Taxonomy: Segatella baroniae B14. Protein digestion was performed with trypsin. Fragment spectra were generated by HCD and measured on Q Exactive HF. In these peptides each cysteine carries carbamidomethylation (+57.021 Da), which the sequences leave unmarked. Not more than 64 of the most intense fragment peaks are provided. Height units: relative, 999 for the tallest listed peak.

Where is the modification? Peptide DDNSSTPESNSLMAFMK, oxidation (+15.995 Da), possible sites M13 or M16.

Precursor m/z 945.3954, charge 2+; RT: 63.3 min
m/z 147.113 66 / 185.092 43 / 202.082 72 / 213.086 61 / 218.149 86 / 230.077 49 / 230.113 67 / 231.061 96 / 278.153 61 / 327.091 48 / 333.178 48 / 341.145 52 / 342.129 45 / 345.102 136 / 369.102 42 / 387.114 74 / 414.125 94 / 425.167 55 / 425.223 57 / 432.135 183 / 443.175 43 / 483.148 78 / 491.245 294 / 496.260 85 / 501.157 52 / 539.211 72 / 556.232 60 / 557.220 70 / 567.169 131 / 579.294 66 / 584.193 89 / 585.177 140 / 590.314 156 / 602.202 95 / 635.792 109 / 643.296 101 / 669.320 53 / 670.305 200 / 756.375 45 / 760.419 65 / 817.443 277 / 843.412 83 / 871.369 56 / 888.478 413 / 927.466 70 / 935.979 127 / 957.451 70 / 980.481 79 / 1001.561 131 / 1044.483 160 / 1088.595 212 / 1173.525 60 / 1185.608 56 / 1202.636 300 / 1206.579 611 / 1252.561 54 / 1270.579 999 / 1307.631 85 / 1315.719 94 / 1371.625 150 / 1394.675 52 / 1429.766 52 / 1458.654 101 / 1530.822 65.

Compatible with y2 at 278.153, y3 at 425.223 and y4 at 496.260: M13. Not compatible: M16. The site of modification is M13; the peptide is DDNSSTPESNSLM[+15.9949]AFMK.

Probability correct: 99%
Assigned peaks: 147.113 y1, 231.061 b2, 278.153 y2, 327.091 b3-H2O, 345.102 b3, 414.125 b4-H2O, 425.223 y3, 432.135 b4, 496.260 y4, 501.157 b5-H2O, 579.294 y5-CH4SO, 602.202 b6-H2O, 635.792 y11 2+, 643.296 y5, 756.375 y6, 843.412 y7, 957.451 y8, 980.481 y9-CH4SO, 1044.483 y9, 1173.525 y10, 1206.579 y11-CH4SO, 1252.561 y11-H2O, 1270.579 y11, 1307.631 y12-CH4SO, 1371.625 y12, 1458.654 y13
Probable second peptide in the scan: QTETNLNSIAGGLVGTDAK (2+, m/z 944.98): 218.149 y2, 230.113 b2, 333.178 y3, 491.245 y5, 590.314 y6, 760.419 y8, 817.443 y9, 888.478 y10, 1001.561 y11, 1088.595 y12, 1202.636 y13, 1315.719 y14, 1429.766 y15